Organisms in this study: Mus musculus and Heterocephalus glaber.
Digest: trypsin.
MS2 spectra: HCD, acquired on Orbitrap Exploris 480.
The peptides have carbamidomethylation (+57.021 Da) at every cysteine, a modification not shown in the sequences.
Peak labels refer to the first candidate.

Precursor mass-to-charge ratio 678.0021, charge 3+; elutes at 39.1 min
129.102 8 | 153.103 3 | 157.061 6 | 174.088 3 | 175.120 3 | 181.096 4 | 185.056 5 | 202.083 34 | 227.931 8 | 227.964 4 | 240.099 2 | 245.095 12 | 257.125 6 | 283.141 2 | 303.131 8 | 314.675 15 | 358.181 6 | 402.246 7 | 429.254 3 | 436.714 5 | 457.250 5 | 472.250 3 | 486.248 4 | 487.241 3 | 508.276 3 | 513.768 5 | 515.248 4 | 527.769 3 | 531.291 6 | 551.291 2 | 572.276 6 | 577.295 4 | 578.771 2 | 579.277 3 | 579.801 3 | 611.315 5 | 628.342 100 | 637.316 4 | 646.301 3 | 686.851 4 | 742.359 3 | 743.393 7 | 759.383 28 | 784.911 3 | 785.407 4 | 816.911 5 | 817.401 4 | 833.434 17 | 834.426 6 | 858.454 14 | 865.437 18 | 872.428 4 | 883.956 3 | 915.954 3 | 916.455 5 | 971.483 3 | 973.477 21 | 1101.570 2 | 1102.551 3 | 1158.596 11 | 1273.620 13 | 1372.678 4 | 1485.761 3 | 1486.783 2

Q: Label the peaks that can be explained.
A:
* 175.120 = y1
* 402.246 = y3
* 531.291 = y4
* 628.342 = y5
* 314.675 = y5^2+
* 858.454 = y7
* 973.477 = y8
* 487.241 = y8^2+
* 1101.570 = y9
* 551.291 = y9^2+
* 1158.596 = y10
* 579.801 = y10^2+
* 1372.678 = y12
* 686.851 = y12^2+
* 1485.761 = y13
* 743.393 = y13^2+
* 816.911 = y14^2+
* 865.437 = y15^2+
* 577.295 = y15^3+
* 915.954 = y16^2+
* 202.083 = b2
* 303.131 = b3
* 759.383 = b7
* 1273.620 = b12
* 637.316 = b12^2+
* 872.428 = b16^2+
* 611.315 = y5-NH3
* 742.359 = y6-NH3
* 784.911 = y14-CH4SO^2+
* 833.434 = y15-CH4SO^2+
* 883.956 = y16-CH4SO^2+
* 185.056 = b2-NH3
* 578.771 = b11-H2O^2+
* 174.088 = a2
* 245.095 = int. PM[Oxidation]
* 358.181 = int. PM[Oxidation]L
* 457.250 = int. PM[Oxidation]LV
* 572.276 = int. PM[Oxidation]LVD
* 579.277 = b11-H2O^2+ M+1
* 785.407 = y14-CH4SO^2+ M+1
* 916.455 = y16^2+ M+1

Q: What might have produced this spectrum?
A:
1. SNTPM[Oxidation]LVDGKDVMPEINR 0.99